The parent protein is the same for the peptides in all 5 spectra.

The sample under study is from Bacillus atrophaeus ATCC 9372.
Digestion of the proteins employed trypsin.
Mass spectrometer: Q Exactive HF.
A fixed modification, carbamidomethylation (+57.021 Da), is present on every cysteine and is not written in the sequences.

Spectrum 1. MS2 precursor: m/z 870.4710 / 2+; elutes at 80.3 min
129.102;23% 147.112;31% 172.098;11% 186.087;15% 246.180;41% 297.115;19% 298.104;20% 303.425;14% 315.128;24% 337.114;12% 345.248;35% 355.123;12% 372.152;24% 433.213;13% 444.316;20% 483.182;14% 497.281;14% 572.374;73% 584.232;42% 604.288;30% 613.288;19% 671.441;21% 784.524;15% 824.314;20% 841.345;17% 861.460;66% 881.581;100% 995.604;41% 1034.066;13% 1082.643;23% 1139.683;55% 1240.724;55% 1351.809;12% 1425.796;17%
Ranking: {"QGEGQTGSNPLVGAVVVK": 0.99}
Labelled peaks:
ion	m/z
y1-H2O	129.102
y1	147.112
b2	186.087
y2	246.180
b3-H2O	297.115
b3-NH3	298.104
b3	315.128
y3	345.248
b4-NH3	355.123
b4	372.152
y4	444.316
b5-NH3	483.182
y6	572.374
b6-NH3	584.232
y7	671.441
y8	784.524
b9-H2O	841.345
precursor-H2O(2+)	861.460
y9	881.581
y11	1082.643
y12	1139.683
y13	1240.724
y15	1425.796

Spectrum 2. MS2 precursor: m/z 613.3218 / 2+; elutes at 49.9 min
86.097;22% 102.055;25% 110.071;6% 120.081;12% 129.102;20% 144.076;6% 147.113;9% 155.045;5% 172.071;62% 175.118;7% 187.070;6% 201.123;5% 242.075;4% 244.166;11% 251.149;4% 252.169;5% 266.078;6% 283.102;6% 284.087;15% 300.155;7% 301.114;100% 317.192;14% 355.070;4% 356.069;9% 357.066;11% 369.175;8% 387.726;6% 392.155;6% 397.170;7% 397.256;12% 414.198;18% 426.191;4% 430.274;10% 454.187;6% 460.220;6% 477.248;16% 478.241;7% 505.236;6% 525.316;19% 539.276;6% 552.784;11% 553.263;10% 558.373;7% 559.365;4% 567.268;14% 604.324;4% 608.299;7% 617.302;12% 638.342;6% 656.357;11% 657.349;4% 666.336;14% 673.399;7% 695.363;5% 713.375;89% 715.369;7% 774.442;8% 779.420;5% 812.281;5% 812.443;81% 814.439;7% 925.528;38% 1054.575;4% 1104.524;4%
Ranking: {"NGEIVGMGAHLK": 0.99}
Labelled peaks:
ion	m/z
imm L/I	86.097
imm E	102.055
imm H	110.071
y1-H2O	129.102
a2	144.076
y1	147.113
b2-NH3	155.045
b2	172.071
internal GE	187.070
internal HL	251.149
b3-H2O	283.102
b3-NH3	284.087
internal GEI	300.155
b3	301.114
b4-NH3	397.170
y3	397.256
b4	414.198
y5	525.316
b6-NH3	553.263
y6	656.357
y7	713.375
y8	812.443
y9	925.528
y10	1054.575

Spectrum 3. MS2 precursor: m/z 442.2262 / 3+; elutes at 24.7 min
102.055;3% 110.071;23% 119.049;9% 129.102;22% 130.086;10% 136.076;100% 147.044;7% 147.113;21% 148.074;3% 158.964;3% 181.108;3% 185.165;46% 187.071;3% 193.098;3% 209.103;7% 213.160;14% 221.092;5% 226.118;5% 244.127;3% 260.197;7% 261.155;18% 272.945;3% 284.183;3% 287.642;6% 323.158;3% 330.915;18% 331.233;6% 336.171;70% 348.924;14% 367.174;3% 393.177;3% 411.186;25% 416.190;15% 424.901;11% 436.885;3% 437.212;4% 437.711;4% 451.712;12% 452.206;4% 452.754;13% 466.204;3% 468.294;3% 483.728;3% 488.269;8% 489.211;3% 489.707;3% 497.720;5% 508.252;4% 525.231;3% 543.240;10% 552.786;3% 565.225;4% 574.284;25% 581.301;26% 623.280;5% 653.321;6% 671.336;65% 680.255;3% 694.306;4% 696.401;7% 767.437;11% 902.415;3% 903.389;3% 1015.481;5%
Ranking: {"YGEAHAEVHAIK": 0.99}
Labelled peaks:
ion	m/z
imm E	102.055
imm H	110.071
y1-H2O	129.102
y1-NH3	130.086
imm Y	136.076
y1	147.113
a2	193.098
b2	221.092
y2	260.197
y5(2+)	284.183
y3	331.233
internal HAEV	437.212
y8(2+)	452.754
y4	468.294
y9(2+)	488.269
b9(2+)	497.720
y10(2+)	552.786
y11(2+)	581.301
y6	696.401
y7	767.437

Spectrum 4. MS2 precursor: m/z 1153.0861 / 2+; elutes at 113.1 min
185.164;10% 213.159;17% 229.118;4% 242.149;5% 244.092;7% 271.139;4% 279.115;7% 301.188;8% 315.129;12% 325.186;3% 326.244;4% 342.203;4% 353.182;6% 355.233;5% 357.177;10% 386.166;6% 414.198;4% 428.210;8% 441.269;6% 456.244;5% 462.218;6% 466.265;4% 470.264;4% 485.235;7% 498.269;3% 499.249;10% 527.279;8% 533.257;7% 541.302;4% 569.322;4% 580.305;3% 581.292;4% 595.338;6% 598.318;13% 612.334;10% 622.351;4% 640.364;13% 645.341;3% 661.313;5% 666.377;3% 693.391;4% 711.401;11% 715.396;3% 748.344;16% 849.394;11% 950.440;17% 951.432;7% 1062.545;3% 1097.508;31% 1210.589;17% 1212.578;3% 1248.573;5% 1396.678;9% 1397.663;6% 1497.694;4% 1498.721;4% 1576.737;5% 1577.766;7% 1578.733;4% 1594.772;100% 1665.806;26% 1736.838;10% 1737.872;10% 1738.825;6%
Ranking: {"VILDQAAPTWIFTTSQADAEK": 0.99}
Labelled peaks:
ion	m/z
a2	185.164
b2	213.159
internal LD	229.118
internal DQ	244.092
internal QAA	271.139
internal DQA	315.129
b3	326.244
internal ILD	342.203
internal LDQ	357.177
internal DQAA	386.166
internal LDQA	428.210
b4	441.269
y4	462.218
internal PTWI	498.269
y5	533.257
b5	569.322
b6-H2O	622.351
b6	640.364
internal PTWIF	645.341
y6	661.313
b7-H2O	693.391
b7	711.401
y7	748.344
y8	849.394
y9	950.440
y10	1097.508
y11	1210.589
y12	1396.678
y14	1594.772
y15	1665.806
y16	1736.838

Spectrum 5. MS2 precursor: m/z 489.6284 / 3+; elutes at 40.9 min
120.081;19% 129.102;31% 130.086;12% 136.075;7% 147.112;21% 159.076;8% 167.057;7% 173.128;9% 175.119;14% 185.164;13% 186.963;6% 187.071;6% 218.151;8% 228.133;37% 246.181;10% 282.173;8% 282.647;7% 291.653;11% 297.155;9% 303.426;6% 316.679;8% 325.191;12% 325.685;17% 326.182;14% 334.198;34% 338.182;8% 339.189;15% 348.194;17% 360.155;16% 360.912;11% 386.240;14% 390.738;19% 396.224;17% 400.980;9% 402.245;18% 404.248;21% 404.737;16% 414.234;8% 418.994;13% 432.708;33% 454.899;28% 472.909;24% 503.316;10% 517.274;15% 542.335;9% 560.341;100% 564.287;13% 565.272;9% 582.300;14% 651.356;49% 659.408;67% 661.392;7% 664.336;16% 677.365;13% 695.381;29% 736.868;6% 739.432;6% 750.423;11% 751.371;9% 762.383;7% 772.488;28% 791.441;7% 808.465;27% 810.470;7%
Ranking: {"KTHQSILVGVGTVK": 0.99}
Labelled peaks:
ion	m/z
y1-H2O	129.102
y1-NH3	130.086
y1	147.112
internal GT	159.076
y2	246.181
b5-H2O(2+)	282.647
b5(2+)	291.653
b6-H2O(2+)	339.189
b6(2+)	348.194
y4-H2O	386.240
b7-NH3(2+)	396.224
y4	404.248
b7(2+)	404.737
y5	503.316
y6-H2O	542.335
y6	560.341
b5-H2O	564.287
b5-NH3	565.272
b5	582.300
y7	659.408
b6-H2O	677.365
b6	695.381
y8	772.488
b7-NH3	791.441
b7	808.465

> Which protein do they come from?
Riboflavin biosynthesis protein RibD (BATR1942_09520, A0ABN3ZES1).

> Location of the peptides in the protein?
QGEGQTGSNPLVGAVVVK (15-32), NGEIVGMGAHLK (33-44), YGEAHAEVHAIK (45-56), KTHQSILVGVGTVK (184-197), VILDQAAPTWIFTTSQADAEK (231-251).

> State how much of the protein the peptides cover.
21% of the sequence (77 out of 363 residues).